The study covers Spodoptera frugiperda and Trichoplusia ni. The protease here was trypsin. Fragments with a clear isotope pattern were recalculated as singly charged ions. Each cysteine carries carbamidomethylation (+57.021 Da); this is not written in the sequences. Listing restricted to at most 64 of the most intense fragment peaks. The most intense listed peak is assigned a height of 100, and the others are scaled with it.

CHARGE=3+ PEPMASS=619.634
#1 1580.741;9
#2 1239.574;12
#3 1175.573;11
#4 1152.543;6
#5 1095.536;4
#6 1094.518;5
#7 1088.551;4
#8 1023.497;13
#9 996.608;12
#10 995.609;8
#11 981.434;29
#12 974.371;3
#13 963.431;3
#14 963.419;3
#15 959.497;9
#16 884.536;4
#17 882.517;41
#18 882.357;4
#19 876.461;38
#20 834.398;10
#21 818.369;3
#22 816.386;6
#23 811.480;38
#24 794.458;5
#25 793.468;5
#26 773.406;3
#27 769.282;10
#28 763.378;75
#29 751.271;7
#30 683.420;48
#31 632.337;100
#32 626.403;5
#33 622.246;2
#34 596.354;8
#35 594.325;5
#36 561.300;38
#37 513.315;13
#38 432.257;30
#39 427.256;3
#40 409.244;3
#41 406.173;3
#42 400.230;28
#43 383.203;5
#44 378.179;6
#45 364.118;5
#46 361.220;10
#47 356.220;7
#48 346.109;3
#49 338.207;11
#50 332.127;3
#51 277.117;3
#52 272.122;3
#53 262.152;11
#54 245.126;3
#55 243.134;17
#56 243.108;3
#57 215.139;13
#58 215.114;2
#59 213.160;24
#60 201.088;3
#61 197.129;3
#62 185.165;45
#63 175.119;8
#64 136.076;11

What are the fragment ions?
175.119 y1, 262.152 y2, 361.220 y3, 432.257 y4, 561.300 y5, 632.337 y6, 763.378 y7, 876.461 y8, 1023.497 y9, 1152.543 y10, 1239.574 y11, 213.160 b2, 834.398 b9, 981.434 b10, 1094.518 b11, 245.126 y2-NH3, 959.497 y9-CH4SO, 1175.573 y11-CH4SO, 1580.741 y16-CH4SO, 816.386 b9-H2O, 963.419 b10-H2O, 185.165 a2, 201.088 int AE, 243.108 int GGGA, 272.122 int AEA, 332.127 int MAE, 346.109 int SEM(+15.99)-H2O, 364.118 int SEM(+15.99), 136.076 immonium Y

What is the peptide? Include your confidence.
VIYGGGASEM(+15.99)LMAEAVSR (prob. 0.99)

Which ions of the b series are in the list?
b2, b9, b10 and b11.